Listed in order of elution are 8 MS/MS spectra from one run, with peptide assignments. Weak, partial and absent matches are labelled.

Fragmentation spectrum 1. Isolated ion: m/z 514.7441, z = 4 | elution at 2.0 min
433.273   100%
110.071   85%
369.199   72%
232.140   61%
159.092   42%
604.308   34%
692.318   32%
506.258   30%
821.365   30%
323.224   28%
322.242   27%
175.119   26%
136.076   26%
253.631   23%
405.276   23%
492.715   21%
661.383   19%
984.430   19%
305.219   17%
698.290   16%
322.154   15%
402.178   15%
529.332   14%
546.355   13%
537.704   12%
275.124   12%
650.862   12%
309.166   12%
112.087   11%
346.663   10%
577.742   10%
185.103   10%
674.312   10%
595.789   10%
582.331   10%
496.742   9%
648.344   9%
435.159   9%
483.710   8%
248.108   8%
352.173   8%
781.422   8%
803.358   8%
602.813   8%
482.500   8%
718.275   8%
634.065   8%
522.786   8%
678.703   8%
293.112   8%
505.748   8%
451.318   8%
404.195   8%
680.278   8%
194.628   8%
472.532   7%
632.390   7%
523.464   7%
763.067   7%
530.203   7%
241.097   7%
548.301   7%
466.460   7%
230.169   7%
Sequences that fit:
* (+304.21)-QIDQN(-17.03)WYEGEHHGR (about even, 55%)
* (+304.21)-QIDQ(-17.03)NWYEGEHHGR (less likely, 20%)
Same sequence; the site is what is uncertain.
Precursor neutral mass: 2054.947 Da
Ion assignments (first sequence): 110.071 immonium H, 112.087 immonium R-17, 136.076 immonium Y, 159.092 immonium W, 175.119 y(1), 185.103 y(3)(2+), 232.140 y(2), 253.631 y(4)(2+), 275.124 int(HH), 293.112 int(YE), 346.663 y(6)(2+), 352.173 y(3)-17, 369.199 y(3), 402.178 y(7)-18(2+), 405.276 a(1), 433.273 b(1), 483.710 y(8)-18(2+), 492.715 y(8)(2+), 506.258 y(4), 529.332 b(2)-17, 546.355 b(2), 661.383 b(3), 674.312 y(6)-18, 692.318 y(6), 698.290 y(11)(2+), 803.358 y(7)-18, 821.365 y(7), 984.430 y(8)

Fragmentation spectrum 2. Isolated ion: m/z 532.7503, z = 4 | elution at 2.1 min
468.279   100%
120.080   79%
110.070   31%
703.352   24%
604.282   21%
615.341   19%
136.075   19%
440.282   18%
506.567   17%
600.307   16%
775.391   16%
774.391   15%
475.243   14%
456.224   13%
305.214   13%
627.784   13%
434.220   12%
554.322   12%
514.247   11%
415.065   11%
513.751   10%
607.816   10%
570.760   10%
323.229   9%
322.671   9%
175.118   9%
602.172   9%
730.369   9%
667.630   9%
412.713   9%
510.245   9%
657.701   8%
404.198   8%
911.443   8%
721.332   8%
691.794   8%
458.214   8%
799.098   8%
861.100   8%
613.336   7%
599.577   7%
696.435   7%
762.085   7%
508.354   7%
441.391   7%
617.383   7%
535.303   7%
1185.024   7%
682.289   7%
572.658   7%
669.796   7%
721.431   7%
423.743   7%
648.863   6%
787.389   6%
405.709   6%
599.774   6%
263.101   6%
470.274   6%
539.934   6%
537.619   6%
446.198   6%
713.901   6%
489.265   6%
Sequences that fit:
* (+304.21)-YFDGSGGN(+0.98)NHAVEHYR (about even, 50%)
* (+304.21)-YFDGSGGNN(+0.98)HAVEHYR (about even, 50%)
Same sequence; the site is what is uncertain.
Protein match: Ubiquitin carboxyl-terminal hydrolase 5 (USP5, P45974)
Precursor neutral mass: 2126.972 Da
Ion assignments (first sequence): 110.070 immonium H, 120.080 immonium F, 136.075 immonium Y, 175.118 y(1), 263.101 int(FD), 305.214 tag ion, 440.282 a(1), 456.224 y(7)(2+), 458.214 y(3)-17, 468.279 b(1), 475.243 y(3), 570.760 y(9)(2+), 604.282 y(4), 615.341 b(2), 627.784 y(11)(2+), 703.352 y(5), 730.369 b(3), 774.391 y(6), 787.389 b(4), 911.443 y(7)

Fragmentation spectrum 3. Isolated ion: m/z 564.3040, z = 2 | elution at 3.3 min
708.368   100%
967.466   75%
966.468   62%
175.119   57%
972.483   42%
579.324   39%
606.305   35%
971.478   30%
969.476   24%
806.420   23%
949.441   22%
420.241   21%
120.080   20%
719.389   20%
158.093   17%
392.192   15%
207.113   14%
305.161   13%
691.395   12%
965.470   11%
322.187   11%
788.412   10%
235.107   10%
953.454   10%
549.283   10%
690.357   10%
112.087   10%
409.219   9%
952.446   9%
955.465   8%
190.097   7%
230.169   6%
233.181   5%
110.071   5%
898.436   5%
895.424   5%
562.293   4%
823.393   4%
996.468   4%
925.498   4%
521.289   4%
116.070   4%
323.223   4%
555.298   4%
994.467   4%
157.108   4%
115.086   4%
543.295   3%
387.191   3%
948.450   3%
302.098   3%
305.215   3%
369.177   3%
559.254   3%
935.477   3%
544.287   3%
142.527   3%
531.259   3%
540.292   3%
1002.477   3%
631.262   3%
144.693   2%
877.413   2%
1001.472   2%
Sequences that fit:
* (+304.21)-DEGISFR (almost certain, 99%)
Calculated monoisotopic mass: 1126.5943 Da
Precursor mass error: -0.8 ppm
Share of listed intensity explained: 55%
Backbone bonds with an ion: 6 of 6
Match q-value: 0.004
Protein match: Peroxiredoxin-1 (PRDX1, Q06830)
Precursor neutral mass: 1126.593 Da
Ion assignments: 112.087 immonium R-17, 120.080 immonium F, 157.108 y(1)-18, 158.093 y(1)-17, 175.119 y(1), 207.113 int(SF-28), 235.107 int(SF), 305.161 y(2)-17, 305.215 tag ion, 322.187 y(2), 392.192 y(3)-17, 409.219 y(3), 420.241 b(1), 521.289 a(2), 549.283 b(2), 555.298 precursor-18(2+), 562.293 y(5)-17, 579.324 y(5), 606.305 b(3), 690.357 y(6)-18, 691.395 a(4), 708.368 y(6), 719.389 b(4), 788.412 b(5)-18, 806.420 b(5), 935.477 b(6)-18

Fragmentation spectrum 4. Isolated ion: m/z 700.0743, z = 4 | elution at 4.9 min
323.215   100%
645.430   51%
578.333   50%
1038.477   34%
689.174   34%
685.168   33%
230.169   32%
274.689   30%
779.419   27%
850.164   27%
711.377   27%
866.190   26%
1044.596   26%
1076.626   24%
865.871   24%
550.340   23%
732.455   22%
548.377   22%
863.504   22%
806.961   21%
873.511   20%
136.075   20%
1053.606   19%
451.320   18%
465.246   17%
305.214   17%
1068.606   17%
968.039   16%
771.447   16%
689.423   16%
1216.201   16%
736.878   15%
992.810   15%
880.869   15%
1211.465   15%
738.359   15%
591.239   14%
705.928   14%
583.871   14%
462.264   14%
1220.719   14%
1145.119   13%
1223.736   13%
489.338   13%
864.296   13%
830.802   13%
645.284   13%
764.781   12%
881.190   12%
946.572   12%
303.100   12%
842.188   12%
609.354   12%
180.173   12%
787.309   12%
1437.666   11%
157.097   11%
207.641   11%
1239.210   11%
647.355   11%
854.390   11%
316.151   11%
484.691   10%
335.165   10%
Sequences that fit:
* (+304.21)-C(+57.02)IC(+57.02)NEGYSGEDC(+57.02)SEVSPPK(+304.21) selected as M+1 (highly likely, 90%)
Calculated monoisotopic mass: 2795.2698 Da
Share of listed intensity explained: 34%
Backbone bonds with an ion: 8 of 18
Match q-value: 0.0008
Protein match: Tenascin (TNC, P24821)
Precursor neutral mass: 2796.268 Da (M+1 peak)
Ion assignments: 136.075 immonium Y, 274.689 y(2)(2+), 305.214 tag ion, 316.151 int(SEV), 323.215 y(3)(2+), 451.320 y(1), 465.246 b(1), 548.377 y(2), 550.340 a(2), 578.333 b(2), 645.430 y(3), 732.455 y(4), 738.359 b(3), 1038.477 b(6)

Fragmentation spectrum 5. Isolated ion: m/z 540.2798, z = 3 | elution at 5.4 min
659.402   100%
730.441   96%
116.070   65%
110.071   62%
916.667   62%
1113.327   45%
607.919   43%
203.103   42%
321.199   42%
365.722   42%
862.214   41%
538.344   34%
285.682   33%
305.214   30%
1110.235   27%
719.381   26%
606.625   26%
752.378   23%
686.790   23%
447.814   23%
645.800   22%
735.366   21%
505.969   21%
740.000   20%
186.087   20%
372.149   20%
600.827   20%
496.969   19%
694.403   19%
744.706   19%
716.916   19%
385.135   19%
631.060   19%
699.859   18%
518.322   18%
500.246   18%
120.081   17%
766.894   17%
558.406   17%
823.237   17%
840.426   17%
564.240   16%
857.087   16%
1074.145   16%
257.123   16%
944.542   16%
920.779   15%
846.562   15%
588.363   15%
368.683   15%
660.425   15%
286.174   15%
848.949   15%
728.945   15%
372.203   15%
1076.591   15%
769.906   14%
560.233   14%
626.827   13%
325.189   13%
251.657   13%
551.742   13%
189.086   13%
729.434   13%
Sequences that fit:
* (+304.21)-PVSAAVDANASESP (highly likely, 85%)
Calculated monoisotopic mass: 1617.8171 Da
Precursor mass error: +0.3 ppm
Share of listed intensity explained: 25%
Backbone bonds with an ion: 6 of 13
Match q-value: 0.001
Protein match: Golgi reassembly-stacking protein 2 (GORASP2, Q9H8Y8)
Precursor neutral mass: 1617.818 Da
Ion assignments: 116.070 y(1), 203.103 y(2), 257.123 int(ANA), 305.214 tag ion, 372.149 int(DANA), 588.363 b(3), 659.402 b(4), 730.441 b(5), 944.542 b(7)

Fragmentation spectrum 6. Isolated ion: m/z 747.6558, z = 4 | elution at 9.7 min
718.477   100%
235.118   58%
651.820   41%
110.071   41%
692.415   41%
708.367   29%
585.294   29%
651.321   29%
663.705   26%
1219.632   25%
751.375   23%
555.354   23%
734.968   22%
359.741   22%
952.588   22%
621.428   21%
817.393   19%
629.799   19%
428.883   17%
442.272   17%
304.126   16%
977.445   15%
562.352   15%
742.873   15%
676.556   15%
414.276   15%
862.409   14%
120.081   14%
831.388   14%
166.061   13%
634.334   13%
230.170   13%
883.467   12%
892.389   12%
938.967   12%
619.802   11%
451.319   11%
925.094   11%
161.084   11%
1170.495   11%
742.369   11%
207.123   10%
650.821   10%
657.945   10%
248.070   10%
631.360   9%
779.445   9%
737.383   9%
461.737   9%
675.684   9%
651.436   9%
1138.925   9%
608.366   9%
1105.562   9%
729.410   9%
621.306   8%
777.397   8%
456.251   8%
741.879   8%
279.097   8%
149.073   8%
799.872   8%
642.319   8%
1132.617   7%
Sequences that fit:
* (+304.21)-HIHSC(+57.02)FTNISC(+57.02)FLLPHPGLK(+304.21) selected as M+1 (almost certain, 99%)
Calculated monoisotopic mass: 2985.5967 Da
Share of listed intensity explained: 53%
Backbone bonds with an ion: 11 of 19
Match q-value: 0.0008
Protein match: Atlastin-1 (ATL1, Q8WXF7)
Precursor neutral mass: 2986.594 Da (M+1 peak)
Ion assignments: 110.071 immonium H, 120.081 immonium F, 207.123 int(PH-28), 235.118 int(PH), 248.070 int(SC(+57.02)), 359.741 y(4)(2+), 414.276 a(1), 442.272 b(1), 451.319 y(1), 555.354 b(2), 585.294 b(7)-18(2+), 621.428 y(3), 642.319 b(8)-18(2+), 651.321 b(8)(2+), 651.820 b(8)(2+) isotope, 692.415 b(3), 718.477 y(4), 742.369 b(10)-18(2+), 742.873 b(10)-17(2+), 751.375 b(10)(2+), 779.445 b(4), 831.388 b(11)(2+), 952.588 y(6)

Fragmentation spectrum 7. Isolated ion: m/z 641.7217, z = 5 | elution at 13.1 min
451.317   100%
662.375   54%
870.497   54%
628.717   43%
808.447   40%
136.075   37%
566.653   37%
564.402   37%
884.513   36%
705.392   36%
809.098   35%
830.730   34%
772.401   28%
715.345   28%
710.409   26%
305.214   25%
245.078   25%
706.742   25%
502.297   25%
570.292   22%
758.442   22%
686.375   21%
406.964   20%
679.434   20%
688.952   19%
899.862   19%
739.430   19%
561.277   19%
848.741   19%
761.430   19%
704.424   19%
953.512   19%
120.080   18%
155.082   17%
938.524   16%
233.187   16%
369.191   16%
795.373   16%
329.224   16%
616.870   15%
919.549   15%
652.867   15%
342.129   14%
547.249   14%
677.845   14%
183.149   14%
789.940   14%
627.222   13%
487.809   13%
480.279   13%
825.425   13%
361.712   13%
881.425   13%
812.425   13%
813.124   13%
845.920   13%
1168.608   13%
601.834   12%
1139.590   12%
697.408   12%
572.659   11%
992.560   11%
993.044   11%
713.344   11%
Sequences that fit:
* (+304.21)-LDEYLNSPLPDEIDENSM(+15.99)EDIK(+304.21) selected as M+1 (more likely than not, 80%)
Precursor neutral mass: 3203.572 Da (M+1 peak)
Ion assignments: 136.075 immonium Y, 305.214 tag ion, 342.129 int(PDE), 451.317 y(1), 564.402 y(2), 570.292 y(7)-17(2+), 662.375 b(3), 679.434 y(3), 825.425 b(4), 938.524 b(5), 1139.590 b(7)

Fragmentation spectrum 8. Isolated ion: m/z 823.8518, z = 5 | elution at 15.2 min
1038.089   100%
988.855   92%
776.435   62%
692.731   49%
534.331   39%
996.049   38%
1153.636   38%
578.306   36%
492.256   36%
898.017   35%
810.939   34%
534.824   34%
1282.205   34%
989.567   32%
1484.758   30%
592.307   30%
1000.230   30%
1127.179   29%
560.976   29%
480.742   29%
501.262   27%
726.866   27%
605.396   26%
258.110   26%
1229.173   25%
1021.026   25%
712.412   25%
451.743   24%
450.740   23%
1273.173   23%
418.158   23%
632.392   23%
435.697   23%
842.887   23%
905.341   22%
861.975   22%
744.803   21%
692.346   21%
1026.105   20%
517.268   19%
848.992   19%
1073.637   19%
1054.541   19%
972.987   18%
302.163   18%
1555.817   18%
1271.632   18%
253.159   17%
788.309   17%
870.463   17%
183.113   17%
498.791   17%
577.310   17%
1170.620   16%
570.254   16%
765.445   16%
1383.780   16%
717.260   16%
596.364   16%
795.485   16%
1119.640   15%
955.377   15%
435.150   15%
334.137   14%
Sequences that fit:
* (+304.21)-K(+304.21)QSDNLEQQETEPPSALQSPLGC(+57.02)LLSLLRPR selected as M+2 (about even, 60%)
Precursor neutral mass: 4114.223 Da (M+2 peak)
Ion assignments: 534.331 b(4)(2+), 712.412 b(7)(2+), 776.435 b(8)(2+), 989.567 y(18)(2+), 1038.089 y(19)(2+), 1054.541 y(28)(3+), 1273.173 y(23)-17(2+), 1484.758 b(22)-18(2+)

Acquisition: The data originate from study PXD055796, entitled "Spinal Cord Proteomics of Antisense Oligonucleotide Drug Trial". Derived from Homo sapiens. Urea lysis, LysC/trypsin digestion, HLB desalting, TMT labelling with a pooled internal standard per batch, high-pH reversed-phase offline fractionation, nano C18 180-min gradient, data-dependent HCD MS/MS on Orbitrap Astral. Conditions of this sample: run type: fraction series; material: spinal cord tissue; extract: high-pH reversed-phase peptide fraction; fraction: 49. The digestion used trypsin. The spectra come from Orbitrap Astral, and fragmentation was by HCD.